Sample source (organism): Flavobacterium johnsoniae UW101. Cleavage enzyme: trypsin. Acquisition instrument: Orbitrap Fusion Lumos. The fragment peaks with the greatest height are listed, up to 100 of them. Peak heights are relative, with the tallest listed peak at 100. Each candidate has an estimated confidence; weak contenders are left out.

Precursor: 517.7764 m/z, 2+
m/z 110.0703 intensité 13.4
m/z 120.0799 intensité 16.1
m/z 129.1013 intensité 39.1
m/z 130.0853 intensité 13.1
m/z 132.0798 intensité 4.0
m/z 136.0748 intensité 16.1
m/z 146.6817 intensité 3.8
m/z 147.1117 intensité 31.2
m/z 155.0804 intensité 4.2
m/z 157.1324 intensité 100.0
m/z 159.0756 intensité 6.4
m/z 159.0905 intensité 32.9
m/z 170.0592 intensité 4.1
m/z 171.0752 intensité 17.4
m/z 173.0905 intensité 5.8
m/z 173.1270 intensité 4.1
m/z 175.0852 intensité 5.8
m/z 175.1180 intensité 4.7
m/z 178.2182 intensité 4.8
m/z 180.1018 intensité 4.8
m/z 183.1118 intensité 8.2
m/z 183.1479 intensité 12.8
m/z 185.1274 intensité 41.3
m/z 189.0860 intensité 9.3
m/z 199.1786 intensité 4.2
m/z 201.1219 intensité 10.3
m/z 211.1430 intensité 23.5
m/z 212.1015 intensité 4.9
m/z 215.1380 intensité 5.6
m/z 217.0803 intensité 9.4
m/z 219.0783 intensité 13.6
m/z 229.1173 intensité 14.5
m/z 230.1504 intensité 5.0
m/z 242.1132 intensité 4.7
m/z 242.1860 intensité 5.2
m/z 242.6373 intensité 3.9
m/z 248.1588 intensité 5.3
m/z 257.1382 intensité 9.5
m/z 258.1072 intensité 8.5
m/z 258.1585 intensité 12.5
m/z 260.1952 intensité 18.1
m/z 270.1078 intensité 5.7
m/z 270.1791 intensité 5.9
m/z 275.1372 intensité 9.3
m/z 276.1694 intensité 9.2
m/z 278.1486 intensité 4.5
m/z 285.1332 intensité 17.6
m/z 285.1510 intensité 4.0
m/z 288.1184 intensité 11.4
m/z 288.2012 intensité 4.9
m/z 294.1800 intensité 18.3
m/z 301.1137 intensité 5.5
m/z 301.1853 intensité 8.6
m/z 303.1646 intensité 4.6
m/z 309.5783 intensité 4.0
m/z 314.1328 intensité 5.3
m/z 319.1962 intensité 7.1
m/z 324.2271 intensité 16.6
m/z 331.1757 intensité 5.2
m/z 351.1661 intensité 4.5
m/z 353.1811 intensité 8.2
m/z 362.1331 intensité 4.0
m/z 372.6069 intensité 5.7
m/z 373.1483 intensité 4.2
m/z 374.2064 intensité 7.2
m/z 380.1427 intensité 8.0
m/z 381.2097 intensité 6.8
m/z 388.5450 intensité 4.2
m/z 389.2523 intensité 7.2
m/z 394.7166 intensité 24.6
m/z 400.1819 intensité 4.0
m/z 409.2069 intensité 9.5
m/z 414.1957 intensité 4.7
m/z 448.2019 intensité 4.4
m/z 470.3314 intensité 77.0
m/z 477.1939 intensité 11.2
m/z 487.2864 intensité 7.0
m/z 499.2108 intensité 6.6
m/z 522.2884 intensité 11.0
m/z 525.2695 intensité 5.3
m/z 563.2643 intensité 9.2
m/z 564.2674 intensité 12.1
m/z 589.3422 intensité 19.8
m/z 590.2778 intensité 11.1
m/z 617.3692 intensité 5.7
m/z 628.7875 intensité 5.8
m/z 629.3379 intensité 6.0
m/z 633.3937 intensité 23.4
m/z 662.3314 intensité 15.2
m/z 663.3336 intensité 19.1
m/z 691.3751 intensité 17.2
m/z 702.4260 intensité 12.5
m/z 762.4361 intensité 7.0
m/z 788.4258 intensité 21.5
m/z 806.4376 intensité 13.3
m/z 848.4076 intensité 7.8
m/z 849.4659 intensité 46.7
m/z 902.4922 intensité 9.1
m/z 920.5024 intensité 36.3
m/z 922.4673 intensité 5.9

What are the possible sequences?
LDGQVLDFK
Probability correct: 99%

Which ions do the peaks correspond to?
y1 +K 147.1117, y2 +F 294.1800, y3 +D 409.2069, y4 +L 522.2884, y7 +GQV 806.4376, b2 +LD 229.1173, b4 +GQ 414.1957, y1-H2O 129.1013, y1-NH3 130.0853, y2-H2O 276.1694, y7-H2O 788.4258, y7-H2O²⁺ 394.7166, a2 201.1219, Imm-F 120.0799

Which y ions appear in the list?
y1, y2, y3, y4 and y7.

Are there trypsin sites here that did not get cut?
The peptide contains none.

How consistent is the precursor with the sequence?
Expected m/z 517.7795; deviation -6.0 ppm.